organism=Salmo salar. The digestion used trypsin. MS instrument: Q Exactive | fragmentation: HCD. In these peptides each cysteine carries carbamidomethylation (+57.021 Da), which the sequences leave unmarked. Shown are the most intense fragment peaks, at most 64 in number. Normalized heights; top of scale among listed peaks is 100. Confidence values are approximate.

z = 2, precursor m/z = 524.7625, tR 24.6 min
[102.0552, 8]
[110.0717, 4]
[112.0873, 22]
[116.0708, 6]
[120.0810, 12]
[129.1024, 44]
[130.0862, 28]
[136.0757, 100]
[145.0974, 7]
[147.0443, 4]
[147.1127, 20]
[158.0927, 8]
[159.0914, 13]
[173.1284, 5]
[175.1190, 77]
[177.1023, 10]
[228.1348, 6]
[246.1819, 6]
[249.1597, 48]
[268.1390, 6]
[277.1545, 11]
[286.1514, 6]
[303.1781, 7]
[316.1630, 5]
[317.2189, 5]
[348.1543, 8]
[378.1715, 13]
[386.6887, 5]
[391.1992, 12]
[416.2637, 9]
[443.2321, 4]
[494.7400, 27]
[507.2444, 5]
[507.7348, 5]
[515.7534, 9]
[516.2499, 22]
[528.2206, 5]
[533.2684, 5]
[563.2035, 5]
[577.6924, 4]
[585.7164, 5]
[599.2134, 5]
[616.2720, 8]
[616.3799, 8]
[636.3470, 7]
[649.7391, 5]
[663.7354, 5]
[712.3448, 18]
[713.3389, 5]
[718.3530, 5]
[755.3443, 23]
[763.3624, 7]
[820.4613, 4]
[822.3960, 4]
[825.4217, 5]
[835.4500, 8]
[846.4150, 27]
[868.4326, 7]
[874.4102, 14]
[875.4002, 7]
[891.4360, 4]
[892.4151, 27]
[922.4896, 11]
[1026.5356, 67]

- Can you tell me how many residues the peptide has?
  A total of 8 residues.

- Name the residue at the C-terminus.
  R, arginine.

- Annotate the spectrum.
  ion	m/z
y1 +R	175.1190
y2 +Q	303.1781
y3 +L	416.2637
y7	892.4151
b2 +RE	286.1514
b7	874.4102
y1-NH3	158.0927
y7-NH3	875.4002
b2-H2O	268.1390
a7	846.4150
p-NH3^2+	516.2499
immonium E	102.0552
immonium R-NH3	112.0873

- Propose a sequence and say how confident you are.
  REM[Oxidation]EALQR
Assignment confidence: 0.85
Alternative assignments: another sequence or form, probability 0.15

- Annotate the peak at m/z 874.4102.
  The ion observed at m/z 874.4102 is b7. It represents the first 7 residues (REMEALQ), charge 1+.